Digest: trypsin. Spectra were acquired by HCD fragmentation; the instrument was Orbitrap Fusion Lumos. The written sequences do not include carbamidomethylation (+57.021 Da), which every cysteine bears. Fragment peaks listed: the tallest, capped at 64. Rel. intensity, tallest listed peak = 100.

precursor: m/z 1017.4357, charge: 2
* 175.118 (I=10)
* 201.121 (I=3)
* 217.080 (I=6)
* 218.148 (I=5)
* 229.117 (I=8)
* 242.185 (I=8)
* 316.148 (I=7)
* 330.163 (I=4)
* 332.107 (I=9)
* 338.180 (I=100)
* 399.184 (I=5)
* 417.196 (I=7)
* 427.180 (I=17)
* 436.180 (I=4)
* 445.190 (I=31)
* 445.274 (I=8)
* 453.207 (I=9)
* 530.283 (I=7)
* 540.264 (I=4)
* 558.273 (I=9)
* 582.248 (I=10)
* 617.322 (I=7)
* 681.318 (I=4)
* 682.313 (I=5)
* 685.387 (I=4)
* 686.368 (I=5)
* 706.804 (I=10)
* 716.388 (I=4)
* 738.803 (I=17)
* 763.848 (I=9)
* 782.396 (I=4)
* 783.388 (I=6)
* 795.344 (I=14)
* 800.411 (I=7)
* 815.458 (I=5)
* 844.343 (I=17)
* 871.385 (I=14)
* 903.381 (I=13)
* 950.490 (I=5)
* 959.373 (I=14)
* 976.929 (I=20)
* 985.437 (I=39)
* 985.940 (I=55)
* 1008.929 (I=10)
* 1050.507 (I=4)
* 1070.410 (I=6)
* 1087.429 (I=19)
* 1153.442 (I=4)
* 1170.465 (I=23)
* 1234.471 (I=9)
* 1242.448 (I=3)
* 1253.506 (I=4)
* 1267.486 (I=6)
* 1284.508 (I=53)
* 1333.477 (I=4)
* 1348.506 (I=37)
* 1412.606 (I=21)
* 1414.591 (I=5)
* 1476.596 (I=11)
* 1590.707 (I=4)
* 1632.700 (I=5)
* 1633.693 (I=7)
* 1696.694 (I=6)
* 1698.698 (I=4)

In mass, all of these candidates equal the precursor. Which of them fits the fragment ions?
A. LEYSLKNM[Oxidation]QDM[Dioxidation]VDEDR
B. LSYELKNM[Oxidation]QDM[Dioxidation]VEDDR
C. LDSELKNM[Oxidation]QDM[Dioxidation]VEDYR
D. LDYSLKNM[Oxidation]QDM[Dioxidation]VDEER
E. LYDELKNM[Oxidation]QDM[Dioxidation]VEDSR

Result: C, LDSELKNM[Oxidation]QDM[Dioxidation]VEDYR. The number of matched b and y ions is 1 for A, 2 for B, 21 for C, 3 for D and 1 for E.

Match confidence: strong
Matched peaks: 175.118 = y1; 338.180 = y2; 453.207 = y3; 582.248 = y4; 681.318 = y5; 844.343 = y6; 959.373 = y7; 1087.429 = y8; 1234.471 = y9; 1348.506 = y10; 1476.596 = y11; 738.803 = y11^2+; 795.344 = y12^2+; 903.381 = y14^2+; 229.117 = b2; 316.148 = b3; 445.190 = b4; 558.273 = b5; 686.368 = b6; 800.411 = b7; 1696.694 = b14; 436.180 = y3-NH3; 1070.410 = y8-NH3; 1170.465 = y9-CH4SO; 1284.508 = y10-CH4SO; 1412.606 = y11-CH4SO; 706.804 = y11-CH4SO^2+; 871.385 = y14-CH4SO^2+; 427.180 = b4-H2O; 540.264 = b5-H2O; 782.396 = b7-H2O; 783.388 = b7-NH3; 1632.700 = b14-CH4SO; 201.121 = a2; 417.196 = a4; 530.283 = a5; 985.437 = prec-CH4SO^2+; 1008.929 = prec-NH3^2+; 217.080 = internal SE; 242.185 = internal LK; 330.163 = internal SEL; 332.107 = internal DSE; 985.940 = prec-CH4SO^2+ 13C; 1633.693 = b14-CH4SO 13C